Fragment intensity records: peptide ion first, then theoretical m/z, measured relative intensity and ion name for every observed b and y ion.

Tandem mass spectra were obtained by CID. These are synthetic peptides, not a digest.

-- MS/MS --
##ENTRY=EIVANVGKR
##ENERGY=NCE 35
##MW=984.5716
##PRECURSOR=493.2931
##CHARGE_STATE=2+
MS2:
175.119; 0.08 <y1>
230.156; 0.01 <y4^2>
243.134; 0.21 <b2>
287.177; 0.06 <y5^2>
303.214; 0.04 <y2>
322.696; 0.23 <y6^2>
342.202; 0.08 <b3>
360.235; 0.46 <y3>
372.230; 1.00 <y7^2>
406.237; 0.01 <b8^2>
413.239; 0.03 <b4>
428.772; 0.19 <y8^2>
459.304; 0.23 <y4>
527.282; 0.02 <b5>
573.347; 0.48 <y5>
626.351; 0.04 <b6>
644.384; 0.79 <y6>
683.372; 0.01 <b7>
743.452; 0.66 <y7>
811.467; 0.02 <b8>
856.536; 0.01 <y8>

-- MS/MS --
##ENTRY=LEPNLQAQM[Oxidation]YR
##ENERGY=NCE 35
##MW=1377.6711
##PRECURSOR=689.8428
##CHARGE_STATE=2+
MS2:
243.134; 0.01 <b2>
338.182; 0.01 <y2>
340.187; 0.01 <b3>
406.690; 0.01 <y6^2>
454.230; 0.01 <b4>
463.232; 0.01 <y7^2>
485.218; 0.01 <y3>
520.253; 0.01 <y8^2>
567.314; 0.01 <b5>
568.779; 1.00 <y9^2>
613.276; 0.02 <y4>
633.301; 0.01 <y10^2>
684.313; 0.01 <y5>
695.372; 0.01 <b6>
766.409; 0.01 <b7>
812.372; 0.03 <y6>
894.468; 0.01 <b8>
925.456; 0.02 <y7>
1039.499; 0.01 <y8>
1041.503; 0.01 <b9>
1136.552; 0.04 <y9>
1204.567; 0.01 <b10>

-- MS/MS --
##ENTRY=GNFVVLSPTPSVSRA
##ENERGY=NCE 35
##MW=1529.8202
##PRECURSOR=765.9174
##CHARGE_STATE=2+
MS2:
246.156; 0.01 <y2>
319.140; 0.05 <b3>
333.188; 0.04 <y3>
359.198; 0.01 <y7^2>
407.725; 0.01 <y8^2>
418.208; 0.07 <b4>
432.257; 0.01 <y4>
451.241; 0.01 <y9^2>
507.783; 0.01 <y10^2>
517.277; 0.12 <b5>
519.289; 0.01 <y5>
557.317; 0.01 <y11^2>
606.851; 0.02 <y12^2>
616.341; 0.16 <y6>
630.361; 0.19 <b6>
680.385; 0.02 <y13^2>
717.389; 0.33 <y7>
717.393; 0.33 <b7>
721.394; 0.07 <b14^2>
737.407; 0.01 <y14^2>
814.442; 1.00 <y8>
814.446; 1.00 <b8>
901.474; 0.82 <y9>
915.493; 0.08 <b9>
1012.546; 0.01 <b10>
1014.558; 0.43 <y10>
1099.578; 0.01 <b11>
1113.626; 0.22 <y11>
1198.647; 0.04 <b12>
1212.695; 0.03 <y12>
1285.679; 0.01 <b13>
1359.763; 0.01 <y13>

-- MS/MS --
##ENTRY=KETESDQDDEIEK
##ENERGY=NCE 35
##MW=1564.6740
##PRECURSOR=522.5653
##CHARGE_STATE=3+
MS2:
147.113; 0.01 <y1>
180.100; 0.01 <b3^2>
195.123; 0.01 <y3^2>
258.145; 0.11 <b2>
259.645; 0.01 <y4^2>
276.155; 0.14 <y2>
288.137; 0.02 <b5^2>
317.158; 0.03 <y5^2>
345.651; 0.18 <b6^2>
359.193; 0.11 <b3>
374.672; 0.14 <y6^2>
389.239; 0.11 <y3>
409.680; 0.45 <b7^2>
438.701; 0.65 <y7^2>
467.193; 0.47 <b8^2>
488.235; 0.41 <b4>
496.214; 0.11 <y8^2>
518.282; 0.01 <y4>
539.730; 0.14 <y9^2>
575.267; 0.25 <b5>
589.228; 0.08 <b10^2>
604.252; 0.04 <y10^2>
633.309; 0.50 <y5>
645.770; 0.19 <b11^2>
654.776; 0.04 <y11^2>
690.294; 0.47 <b6>
710.292; 0.67 <b12^2>
719.297; 0.02 <y12^2>
748.336; 1.00 <y6>
818.353; 0.08 <b7>
876.395; 0.12 <y7>
933.380; 0.01 <b8>
991.421; 0.01 <y8>
1048.406; 0.01 <b9>
1078.453; 0.01 <y9>
1177.449; 0.02 <b10>
1290.533; 0.01 <b11>

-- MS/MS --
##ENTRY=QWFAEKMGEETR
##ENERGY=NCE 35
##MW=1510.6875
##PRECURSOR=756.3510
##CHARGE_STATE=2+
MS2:
276.167; 0.55 <y2>
315.145; 0.21 <b2>
405.209; 0.27 <y3>
461.218; 0.15 <b7^2>
462.214; 0.20 <b3>
490.229; 0.07 <y8^2>
525.748; 0.15 <y9^2>
533.251; 0.13 <b4>
534.252; 0.10 <y4>
554.250; 0.19 <b9^2>
591.273; 1.00 <y5>
599.282; 0.65 <y10^2>
662.293; 0.18 <b5>
669.295; 0.09 <b11^2>
692.322; 0.52 <y11^2>
722.314; 0.98 <y6>
790.388; 0.05 <b6>
850.409; 0.74 <y7>
921.429; 0.13 <b7>
978.450; 0.01 <b8>
979.451; 0.39 <y8>
1050.488; 0.36 <y9>
1107.493; 0.08 <b9>
1197.557; 0.68 <y10>
1236.535; 0.33 <b10>
1337.583; 0.04 <b11>
1383.636; 0.02 <y11>

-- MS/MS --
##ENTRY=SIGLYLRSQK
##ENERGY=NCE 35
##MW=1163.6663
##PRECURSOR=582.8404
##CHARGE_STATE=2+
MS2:
201.123; 0.08 <b2>
258.145; 0.20 <b3>
275.171; 0.01 <y2>
316.198; 0.01 <y5^2>
362.203; 0.05 <y3>
371.229; 0.04 <b4>
397.730; 0.07 <y6^2>
402.242; 0.01 <b7^2>
445.758; 0.01 <b8^2>
454.272; 0.11 <y7^2>
482.782; 1.00 <y8^2>
509.788; 0.01 <b9^2>
518.305; 0.15 <y4>
534.292; 0.02 <b5>
539.324; 0.08 <y9^2>
631.389; 0.28 <y5>
647.376; 0.01 <b6>
794.452; 0.58 <y6>
803.477; 0.08 <b7>
890.509; 0.04 <b8>
907.536; 0.05 <y7>
964.557; 0.47 <y8>
1018.568; 0.14 <b9>
1077.641; 0.01 <y9>

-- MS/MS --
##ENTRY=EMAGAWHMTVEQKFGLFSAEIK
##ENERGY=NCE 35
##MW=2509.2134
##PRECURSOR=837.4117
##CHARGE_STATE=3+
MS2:
260.197; 0.15 <y2>
261.090; 0.02 <b2>
274.158; 0.01 <y5^2>
332.127; 0.04 <b3>
389.149; 0.07 <b4>
389.239; 0.07 <y3>
392.166; 0.01 <b7^2>
404.234; 0.01 <y7^2>
460.186; 0.07 <b5>
460.277; 0.07 <y4>
506.279; 0.11 <y9^2>
508.210; 0.02 <b9^2>
547.309; 0.12 <y5>
557.744; 0.01 <b10^2>
570.327; 0.17 <y10^2>
622.265; 0.12 <b11^2>
634.356; 0.11 <y11^2>
646.265; 0.06 <b6>
694.377; 0.22 <y6>
698.877; 0.19 <y12^2>
748.411; 0.12 <y13^2>
750.342; 0.06 <b13^2>
783.324; 0.17 <b7>
807.461; 0.21 <y7>
823.876; 0.10 <b14^2>
852.387; 0.02 <b15^2>
864.455; 1.00 <y15^2>
864.483; 1.00 <y8>
914.365; 0.10 <b8>
932.985; 0.91 <y16^2>
982.463; 0.10 <b17^2>
1011.551; 0.82 <y9>
1015.412; 0.04 <b9>
1025.979; 0.31 <b18^2>
1026.025; 0.31 <y17^2>
1090.054; 0.23 <y19^2>
1114.481; 0.19 <b10>
1125.572; 0.18 <y20^2>
1126.019; 0.74 <b20^2>
1139.646; 0.14 <y10>
1182.561; 0.19 <b21^2>
1243.523; 0.18 <b11>
1267.704; 0.03 <y11>
1371.582; 0.12 <b12>
1396.747; 0.01 <y12>
1499.677; 0.05 <b13>
1596.863; 0.01 <y14>

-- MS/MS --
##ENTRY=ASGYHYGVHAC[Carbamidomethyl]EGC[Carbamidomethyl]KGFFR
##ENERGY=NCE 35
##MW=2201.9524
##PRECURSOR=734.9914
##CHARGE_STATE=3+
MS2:
216.098; 0.02 <b3>
235.132; 0.03 <y3^2>
322.187; 0.06 <y2>
340.145; 0.04 <b6^2>
379.161; 0.03 <b4>
418.190; 0.02 <b8^2>
436.216; 0.11 <y7^2>
469.256; 0.07 <y3>
486.720; 0.15 <b9^2>
516.220; 0.17 <b5>
522.238; 0.16 <b10^2>
526.277; 0.20 <y4>
580.752; 0.18 <y9^2>
602.254; 0.18 <b11^2>
616.271; 0.42 <y10^2>
654.372; 0.20 <y5>
666.775; 0.27 <b12^2>
679.283; 0.30 <b6>
684.800; 0.57 <y11^2>
695.286; 0.22 <b13^2>
734.335; 0.01 <y12^2>
736.305; 0.01 <b7>
762.845; 0.95 <y13^2>
775.301; 0.09 <b14^2>
814.403; 0.17 <y6>
835.373; 0.13 <b8>
839.348; 0.12 <b15^2>
844.377; 0.72 <y14^2>
867.859; 0.09 <b16^2>
871.424; 0.33 <y7>
912.906; 1.00 <y15^2>
941.393; 0.08 <b17^2>
972.432; 0.17 <b9>
994.438; 0.22 <y16^2>
1000.467; 0.21 <y8>
1014.928; 0.08 <b18^2>
1022.949; 0.14 <y17^2>
1043.469; 0.08 <b10>
1066.465; 0.04 <y18^2>
1160.498; 0.17 <y9>
1203.500; 0.01 <b11>
1231.535; 0.11 <y10>
1332.543; 0.04 <b12>
1368.594; 0.01 <y11>
1389.564; 0.02 <b13>
1467.662; 0.01 <y12>
1549.595; 0.02 <b14>

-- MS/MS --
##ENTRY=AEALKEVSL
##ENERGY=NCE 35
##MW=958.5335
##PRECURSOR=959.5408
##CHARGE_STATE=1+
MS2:
272.124; 0.02 <b3>
318.202; 0.01 <y3>
385.208; 0.10 <b4>
447.245; 0.01 <y4>
513.303; 0.07 <b5>
575.340; 0.10 <y5>
642.346; 0.32 <b6>
688.424; 0.06 <y6>
741.414; 1.00 <b7>
759.461; 0.11 <y7>
828.446; 0.38 <b8>
888.504; 0.01 <y8>

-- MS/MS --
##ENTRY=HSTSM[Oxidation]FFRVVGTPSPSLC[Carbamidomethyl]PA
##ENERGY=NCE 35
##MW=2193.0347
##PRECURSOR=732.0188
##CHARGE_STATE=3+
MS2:
207.093; 0.01 <b4^2>
225.098; 0.01 <b2>
326.146; 0.02 <b3>
347.138; 0.50 <y3>
354.145; 0.01 <b6^2>
413.178; 0.02 <b4>
427.679; 0.02 <b7^2>
460.222; 0.03 <y4>
505.729; 0.08 <b8^2>
547.254; 0.04 <y5>
555.263; 0.10 <b9^2>
604.798; 0.35 <b10^2>
633.308; 0.22 <b11^2>
644.307; 0.49 <y6>
670.853; 0.44 <y13^2>
683.832; 1.00 <b12^2>
732.359; 0.01 <b13^2>
744.387; 0.02 <y14^2>
775.875; 0.90 <b14^2>
817.922; 0.03 <y15^2>
824.401; 0.03 <b15^2>
828.392; 0.36 <y8>
854.350; 0.03 <b7>
867.917; 0.24 <b16^2>
891.439; 0.02 <y16^2>
929.440; 0.06 <y9>
985.479; 0.03 <y18^2>
986.461; 0.25 <y10>
1010.451; 0.02 <b8>
1028.995; 0.01 <y19^2>
1053.001; 0.01 <b19^2>
1085.530; 0.02 <y11>
1109.520; 0.02 <b9>
1184.598; 0.05 <y12>
1208.588; 0.03 <b10>
1265.609; 0.01 <b11>
1366.657; 0.03 <b12>
1463.710; 0.01 <b13>

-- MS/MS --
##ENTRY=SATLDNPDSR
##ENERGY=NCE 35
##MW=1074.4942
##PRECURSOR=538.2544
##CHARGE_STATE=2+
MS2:
159.076; 0.02 <b2>
175.119; 0.01 <y1>
260.124; 0.15 <b3>
262.151; 0.18 <y2>
352.154; 0.01 <y6^2>
373.208; 0.09 <b4>
377.178; 0.02 <y3>
408.696; 0.03 <y7^2>
459.220; 1.00 <y8^2>
474.231; 0.44 <y4>
488.235; 0.19 <b5>
494.738; 0.03 <y9^2>
588.274; 0.40 <y5>
602.278; 0.13 <b6>
699.331; 0.01 <b7>
703.301; 0.87 <y6>
814.358; 0.13 <b8>
816.385; 0.34 <y7>
901.390; 0.02 <b9>
917.432; 0.19 <y8>
988.469; 0.01 <y9>